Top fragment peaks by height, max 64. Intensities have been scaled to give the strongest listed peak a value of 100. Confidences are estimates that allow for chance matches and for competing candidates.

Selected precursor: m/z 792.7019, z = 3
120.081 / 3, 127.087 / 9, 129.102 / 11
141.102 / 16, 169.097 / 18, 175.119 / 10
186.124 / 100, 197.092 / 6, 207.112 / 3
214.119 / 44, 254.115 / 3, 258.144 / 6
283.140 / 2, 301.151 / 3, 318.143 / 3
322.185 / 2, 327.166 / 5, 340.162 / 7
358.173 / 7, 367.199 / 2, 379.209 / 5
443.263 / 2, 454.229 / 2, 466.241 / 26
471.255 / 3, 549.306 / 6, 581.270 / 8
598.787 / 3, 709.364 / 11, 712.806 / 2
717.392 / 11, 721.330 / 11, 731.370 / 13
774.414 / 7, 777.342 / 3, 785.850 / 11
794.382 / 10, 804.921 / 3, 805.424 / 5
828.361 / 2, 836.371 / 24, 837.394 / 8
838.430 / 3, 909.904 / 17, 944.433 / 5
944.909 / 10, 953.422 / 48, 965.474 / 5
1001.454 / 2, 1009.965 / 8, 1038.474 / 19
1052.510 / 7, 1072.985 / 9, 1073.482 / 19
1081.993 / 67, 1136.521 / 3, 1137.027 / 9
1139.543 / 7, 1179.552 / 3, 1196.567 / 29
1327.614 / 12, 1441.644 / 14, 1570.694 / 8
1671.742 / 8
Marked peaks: y1+ (175.119); y2+ (322.185); y3+ (379.209); y4+ (466.241); y5+ (581.270); y6+ (709.364); y8+ (965.474); y9+ (1052.510); y10+ (1139.543); y11+ (1196.567); y11++ (598.787); y12+ (1327.614); y13+ (1441.644); y13++ (721.330); y14+ (1570.694); y14++ (785.850); y15+ (1671.742); y15++ (836.371); y16++ (909.904); y17++ (953.422); y18++ (1009.965); y19++ (1038.474); y20++ (1081.993); b2+ (214.119); b3+ (301.151); b4+ (358.173); b5+ (471.255); y11-NH3+ (1179.552); y14-NH3++ (777.342); y17-NH3++ (944.909); y18-NH3++ (1001.454); y20-H2O++ (1072.985); y20-NH3++ (1073.482); b2-NH3+ (197.092); b3-H2O+ (283.140); b4-H2O+ (340.162); b5-NH3+ (454.229); a2+ (186.124); a5+ (443.263); internal SGI (258.144); immonium F (120.081)
Candidate peptides:
* NVSGISFTENMGSSQQKN(deam)SGFR	very strong, 99%
Modifications: deamidation on N18 | Molecular formula: C98H154N30O37S | Monoisotopic mass: 2375.0812 Da | Matched intensity: 79% | Backbone bonds with an ion: 19 of 21 | Neutral mass: 2375.084 Da | Order not fixed by the main ion series: N1-V2

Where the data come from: Sample organism: Homo sapiens. Proteins were subjected to digestion with trypsin. These are HCD spectra.